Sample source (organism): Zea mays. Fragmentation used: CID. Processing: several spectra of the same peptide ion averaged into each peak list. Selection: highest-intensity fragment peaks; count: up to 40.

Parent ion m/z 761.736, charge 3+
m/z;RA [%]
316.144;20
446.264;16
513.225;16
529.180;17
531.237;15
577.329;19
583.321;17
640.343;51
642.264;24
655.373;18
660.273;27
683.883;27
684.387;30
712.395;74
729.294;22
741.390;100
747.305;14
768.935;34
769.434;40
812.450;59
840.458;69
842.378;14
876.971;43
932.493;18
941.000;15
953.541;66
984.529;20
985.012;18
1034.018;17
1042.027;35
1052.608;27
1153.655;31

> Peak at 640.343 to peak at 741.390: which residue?
Spacing 101.047 -> threonine (T), residue mass 101.048.

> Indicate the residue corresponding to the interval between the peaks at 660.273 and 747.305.
The peaks are 87.032 apart, matching serine (S) with residue mass 87.032.

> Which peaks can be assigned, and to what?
{"y7": 741.39, "y15++": 712.40, "y8": 840.46, "y9": 953.54, "y17++": 812.45, "y6": 640.34, "y18++": 876.97, "y16++ 13C": 769.43, "y21++": 1042.03, "y16++": 768.94, "y11": 1153.66, "y14++ 13C": 684.39, "b6": 660.27, "y14++": 683.88, "y10": 1052.61, "b6-H2O": 642.26, "b7-H2O": 729.29, "b3": 316.14, "y11++": 577.33, "y13++": 655.37, "y19-NH3++": 932.49, "y5": 583.32, "y4": 446.26, "b5-H2O": 513.23, "b5": 531.24, "y19++": 941.00, "b7": 747.31, "b8-H2O": 842.38}

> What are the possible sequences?
TVDSQESLGGGVTVLVTGHLTGR
P(correct): 99%

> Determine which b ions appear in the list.
b3, b5, b6 and b7.